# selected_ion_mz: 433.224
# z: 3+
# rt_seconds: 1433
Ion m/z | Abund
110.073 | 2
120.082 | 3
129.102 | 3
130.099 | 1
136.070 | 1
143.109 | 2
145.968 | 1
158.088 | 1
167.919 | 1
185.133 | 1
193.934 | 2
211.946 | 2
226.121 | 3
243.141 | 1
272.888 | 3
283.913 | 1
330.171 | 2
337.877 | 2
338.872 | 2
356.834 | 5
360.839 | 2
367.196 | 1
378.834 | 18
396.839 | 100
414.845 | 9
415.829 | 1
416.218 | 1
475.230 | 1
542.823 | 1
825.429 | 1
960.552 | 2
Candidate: KSNM[+15.9949]ATAFNKLG
Assignment confidence: uncertain
Precursor neutral mass: 1296.650 Da
Interpreted peaks: 330.171 b(3), 367.196 y(7)-NH3²⁺, 120.082 imm F

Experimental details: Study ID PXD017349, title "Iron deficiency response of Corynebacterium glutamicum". Sample origin: Corynebacterium glutamicum ATCC 13032. Experimental condition: strain: ATCC 13032; genotype: wild type; material: cells; medium: glucose minimal medium; time: late exponential phase; treatment: regular iron; dose: 36 µM iron. Protease for the digest: trypsin. Which instrument? TripleTOF 6600.